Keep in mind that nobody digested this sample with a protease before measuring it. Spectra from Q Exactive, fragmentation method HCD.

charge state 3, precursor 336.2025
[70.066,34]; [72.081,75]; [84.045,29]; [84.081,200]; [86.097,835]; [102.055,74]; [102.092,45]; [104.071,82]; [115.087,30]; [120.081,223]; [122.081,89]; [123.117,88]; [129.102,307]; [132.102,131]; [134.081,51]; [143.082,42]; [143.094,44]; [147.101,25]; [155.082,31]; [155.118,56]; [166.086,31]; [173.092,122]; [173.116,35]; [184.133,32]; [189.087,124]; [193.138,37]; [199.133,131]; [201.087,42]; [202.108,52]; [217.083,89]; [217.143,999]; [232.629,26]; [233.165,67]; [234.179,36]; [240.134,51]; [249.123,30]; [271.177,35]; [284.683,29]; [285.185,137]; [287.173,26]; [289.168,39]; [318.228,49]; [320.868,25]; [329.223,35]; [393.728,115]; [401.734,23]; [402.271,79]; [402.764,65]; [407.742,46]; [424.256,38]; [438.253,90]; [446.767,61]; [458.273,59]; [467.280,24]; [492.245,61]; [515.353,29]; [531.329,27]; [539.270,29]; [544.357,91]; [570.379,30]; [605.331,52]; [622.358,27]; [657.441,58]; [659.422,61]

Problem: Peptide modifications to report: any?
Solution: Modifications to report: none.

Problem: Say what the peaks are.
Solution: 132.102 [y1], 402.271 [y4], 515.353 [y5], 217.083 [b2], 173.092 [b3++], 492.245 [b4], 605.331 [b5], 438.253 [b8++], 393.728 [b7-H2O++], 189.087 [a2], 271.177 [int KAA], 84.045 [Imm-E-H2O], 84.081 [Imm-K-NH3], 86.097 [Imm-L/I], 102.055 [Imm-E], 120.081 [Imm-F]

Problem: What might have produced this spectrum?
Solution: SEKFIKAAI
Confidence: 99%
Alternatives: none found

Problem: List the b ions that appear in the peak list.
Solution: b2, b3, b4, b5 and b8.